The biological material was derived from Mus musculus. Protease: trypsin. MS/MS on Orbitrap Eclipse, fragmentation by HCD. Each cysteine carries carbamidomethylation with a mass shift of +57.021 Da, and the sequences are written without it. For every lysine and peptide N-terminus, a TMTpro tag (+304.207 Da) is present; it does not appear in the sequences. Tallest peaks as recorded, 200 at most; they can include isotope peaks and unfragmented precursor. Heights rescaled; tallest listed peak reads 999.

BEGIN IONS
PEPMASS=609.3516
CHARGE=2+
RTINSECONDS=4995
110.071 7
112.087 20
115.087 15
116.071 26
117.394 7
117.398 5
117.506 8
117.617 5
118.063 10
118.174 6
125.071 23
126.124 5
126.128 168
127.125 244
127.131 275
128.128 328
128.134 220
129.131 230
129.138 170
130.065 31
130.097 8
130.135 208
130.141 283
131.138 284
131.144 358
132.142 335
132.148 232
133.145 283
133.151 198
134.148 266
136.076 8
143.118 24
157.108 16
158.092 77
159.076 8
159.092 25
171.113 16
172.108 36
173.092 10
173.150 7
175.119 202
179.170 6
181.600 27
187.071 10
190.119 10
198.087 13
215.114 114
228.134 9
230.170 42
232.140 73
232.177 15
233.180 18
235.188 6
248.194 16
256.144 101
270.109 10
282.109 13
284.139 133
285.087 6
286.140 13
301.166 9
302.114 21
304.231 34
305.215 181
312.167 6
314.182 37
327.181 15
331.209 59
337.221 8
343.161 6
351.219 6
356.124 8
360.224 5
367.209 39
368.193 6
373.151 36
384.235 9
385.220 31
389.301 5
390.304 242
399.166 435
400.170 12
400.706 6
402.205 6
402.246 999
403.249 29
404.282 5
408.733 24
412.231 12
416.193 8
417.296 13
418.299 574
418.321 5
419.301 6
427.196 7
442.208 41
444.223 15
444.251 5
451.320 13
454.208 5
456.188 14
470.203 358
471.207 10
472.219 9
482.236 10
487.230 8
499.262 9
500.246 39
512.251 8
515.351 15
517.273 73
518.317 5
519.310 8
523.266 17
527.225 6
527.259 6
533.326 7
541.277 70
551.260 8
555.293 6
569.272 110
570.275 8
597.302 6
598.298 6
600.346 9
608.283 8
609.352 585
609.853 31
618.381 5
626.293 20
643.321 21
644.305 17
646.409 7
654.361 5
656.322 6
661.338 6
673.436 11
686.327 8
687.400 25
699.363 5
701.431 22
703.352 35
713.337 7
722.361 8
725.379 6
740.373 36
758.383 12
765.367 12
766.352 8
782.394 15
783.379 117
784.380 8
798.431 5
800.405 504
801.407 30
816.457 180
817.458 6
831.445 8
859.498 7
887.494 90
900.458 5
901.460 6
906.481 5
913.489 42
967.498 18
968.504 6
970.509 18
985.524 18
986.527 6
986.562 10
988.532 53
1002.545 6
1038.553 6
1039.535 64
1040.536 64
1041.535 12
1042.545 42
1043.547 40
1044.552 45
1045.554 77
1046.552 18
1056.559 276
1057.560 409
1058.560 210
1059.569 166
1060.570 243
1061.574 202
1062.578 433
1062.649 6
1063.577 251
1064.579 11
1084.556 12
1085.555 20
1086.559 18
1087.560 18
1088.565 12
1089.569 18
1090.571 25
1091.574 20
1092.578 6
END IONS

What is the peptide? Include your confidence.
LPWDAVGR
Assignment confidence: very high, 99%
Next best: none found

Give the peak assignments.
402.246 y4
609.352 parent++
418.299 b1
800.405 y7
399.166 int PWD
131.144 tag reporter
470.203 int PWDA
132.142 tag reporter
128.128 tag reporter
131.138 tag reporter
133.145 tag reporter
130.141 tag reporter
127.131 tag reporter
134.148 tag reporter
127.125 tag reporter
390.304 a1
132.148 tag reporter
129.131 tag reporter
128.134 tag reporter
130.135 tag reporter
175.119 y1
133.151 tag reporter
305.215 intact tag
816.457 b4
129.138 tag reporter
126.128 tag reporter
284.139 int PW
783.379 y7-NH3
215.114 y2-NH3
569.272 int PWDAV
256.144 int PW-CO
887.494 b5
158.092 y1-NH3
232.140 y2
517.273 y5
331.209 y3
500.246 y5-NH3
314.182 y3-NH3
373.151 int WDA
703.352 y6
385.220 y4-NH3
609.853 parent++ iso1
801.407 y7 iso1
403.249 y4 iso1
159.092 imm W
143.118 int AV-CO
701.431 b3
302.114 int WD
626.293 int PWDAVG
112.087 imm R-NH3
171.113 int AV
157.108 y1-H2O
782.394 y7-H2O
515.351 b2
286.140 int DAV
400.170 int PWD iso1
673.436 a3
986.562 b6
187.071 int DA
471.207 int PWDA iso1
384.235 y4-H2O
600.346 parent-H2O++
472.219 int WDAV
499.262 y5-H2O
228.134 int AVG
159.076 int DA-CO
784.380 y7-NH3 iso1
570.275 int PWDAV iso1
686.327 y6-NH3
859.498 a5
400.706 y7++
343.161 int DAVG
817.458 b4 iso1
419.301 b1 iso1
126.124 tag reporter